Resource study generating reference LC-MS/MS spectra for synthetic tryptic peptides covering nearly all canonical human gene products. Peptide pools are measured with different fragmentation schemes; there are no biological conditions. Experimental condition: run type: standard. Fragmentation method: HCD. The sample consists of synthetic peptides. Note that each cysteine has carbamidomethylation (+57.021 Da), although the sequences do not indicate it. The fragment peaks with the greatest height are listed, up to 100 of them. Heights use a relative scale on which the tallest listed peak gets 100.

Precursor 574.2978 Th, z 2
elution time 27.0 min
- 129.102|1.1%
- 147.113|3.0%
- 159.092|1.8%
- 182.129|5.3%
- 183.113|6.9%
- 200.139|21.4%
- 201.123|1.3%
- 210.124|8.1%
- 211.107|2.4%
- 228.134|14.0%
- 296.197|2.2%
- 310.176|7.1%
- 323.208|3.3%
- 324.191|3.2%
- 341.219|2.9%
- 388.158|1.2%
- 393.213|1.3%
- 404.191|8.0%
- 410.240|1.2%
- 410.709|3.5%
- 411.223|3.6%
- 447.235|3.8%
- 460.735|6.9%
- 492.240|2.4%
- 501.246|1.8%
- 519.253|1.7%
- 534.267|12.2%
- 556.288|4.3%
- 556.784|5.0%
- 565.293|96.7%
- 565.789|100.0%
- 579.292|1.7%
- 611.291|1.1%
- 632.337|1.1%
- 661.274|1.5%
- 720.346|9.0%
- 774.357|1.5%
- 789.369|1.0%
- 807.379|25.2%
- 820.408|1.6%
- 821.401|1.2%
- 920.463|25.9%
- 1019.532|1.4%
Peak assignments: 147.113: y1 | 310.176: y2 | 447.235: y3 | 534.267: y4 | 720.346: y5 | 807.379: y6 | 404.191: y6++ | 920.463: y7 | 460.735: y7++ | 1019.532: y8 | 228.134: b2 | 341.219: b3 | 501.246: b8++ | 129.102: y1-H2O | 789.369: y6-H2O | 210.124: b2-H2O | 211.107: b2-NH3 | 323.208: b3-H2O | 324.191: b3-NH3 | 410.240: b4-H2O | 411.223: b4-NH3 | 820.408: b7-H2O | 821.401: b7-NH3 | 410.709: b7-H2O++ | 492.240: b8-H2O++ | 200.139: a2 | 565.293: precursor-H2O++ | 565.789: precursor-NH3++ | 183.113: internal IS-H2O | 201.123: internal IS | 159.092: imm. W
Assignment: QVISWSHYK, probability 99%
Modified residues: none | Chemical formula: C54H78N14O14 | Theoretical neutral mass: 1146.5822 Da | Matched intensity: 93% | Neutral mass: 1146.581 Da | Order taken from the database: none